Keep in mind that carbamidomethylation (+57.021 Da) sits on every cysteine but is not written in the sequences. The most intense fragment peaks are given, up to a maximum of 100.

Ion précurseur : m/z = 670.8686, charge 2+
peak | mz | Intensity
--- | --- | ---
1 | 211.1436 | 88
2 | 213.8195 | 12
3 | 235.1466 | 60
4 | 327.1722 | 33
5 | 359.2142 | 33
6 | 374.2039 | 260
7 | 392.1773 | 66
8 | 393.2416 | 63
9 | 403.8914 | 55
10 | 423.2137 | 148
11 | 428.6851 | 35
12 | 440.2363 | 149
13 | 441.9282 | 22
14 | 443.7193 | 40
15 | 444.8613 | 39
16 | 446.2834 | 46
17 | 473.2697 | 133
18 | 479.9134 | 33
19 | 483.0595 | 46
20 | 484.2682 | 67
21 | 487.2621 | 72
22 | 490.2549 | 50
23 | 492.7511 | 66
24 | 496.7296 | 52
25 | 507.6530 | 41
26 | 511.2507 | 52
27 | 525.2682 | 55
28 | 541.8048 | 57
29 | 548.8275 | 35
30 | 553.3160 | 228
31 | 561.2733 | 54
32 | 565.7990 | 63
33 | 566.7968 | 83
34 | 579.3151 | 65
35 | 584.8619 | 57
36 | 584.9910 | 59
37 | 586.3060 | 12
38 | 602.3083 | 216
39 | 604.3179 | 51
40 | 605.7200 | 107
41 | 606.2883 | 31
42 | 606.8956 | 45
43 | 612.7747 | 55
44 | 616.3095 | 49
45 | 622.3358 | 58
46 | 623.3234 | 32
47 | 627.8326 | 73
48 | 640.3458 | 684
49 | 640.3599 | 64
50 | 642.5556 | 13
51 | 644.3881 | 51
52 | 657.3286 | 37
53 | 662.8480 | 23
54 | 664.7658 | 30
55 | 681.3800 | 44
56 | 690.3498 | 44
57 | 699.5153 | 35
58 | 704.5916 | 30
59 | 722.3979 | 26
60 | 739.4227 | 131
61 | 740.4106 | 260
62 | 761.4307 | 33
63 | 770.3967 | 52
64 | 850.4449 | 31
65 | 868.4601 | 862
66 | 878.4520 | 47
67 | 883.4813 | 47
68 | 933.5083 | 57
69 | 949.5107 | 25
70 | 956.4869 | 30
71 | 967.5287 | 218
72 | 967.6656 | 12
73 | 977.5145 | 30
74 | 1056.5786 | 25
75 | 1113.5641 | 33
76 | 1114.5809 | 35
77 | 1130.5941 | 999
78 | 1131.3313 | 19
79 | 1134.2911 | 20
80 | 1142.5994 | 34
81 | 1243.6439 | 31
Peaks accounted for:
ion	m/z
y9	1130.5941
y7	868.4601
y5	640.3458
b3	374.2039
y4	553.3160
y8	967.5287
b5	602.3083
y3	440.2363
y3-17	423.2137
b4	473.2697
y6	739.4227
b2	211.1436
y8^2	484.2682
internal YVE	392.1773
y9^2	565.7990
y10^2	622.3358
b7-18	770.3967
b8-18	883.4813
y9-17	1113.5641
y5-17	623.3234
y7-18	850.4449
y6-17	722.3979
y8-18	949.5107
Hits:
1. PIYVEVSIHQR: 99%
Chemical formula: C61H97N17O17
Monoisotopic mass: 1339.7248 Da
Precursor mass error: -1.6 ppm
Explained intensity: 63%
Bonds covered: 8 of 10
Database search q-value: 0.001
Organism: Bos taurus
Stretches of unproven order: H9-R11

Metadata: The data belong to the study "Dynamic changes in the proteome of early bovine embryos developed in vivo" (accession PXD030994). Sample from Bos taurus. Conditions of this sample: strain: Holstein (donor dams); material: pooled embryos; setting: developed in vivo; time: 8-12 cell stage. Peptides were generated by digestion with trypsin. Acquisition instrument: timsTOF Pro.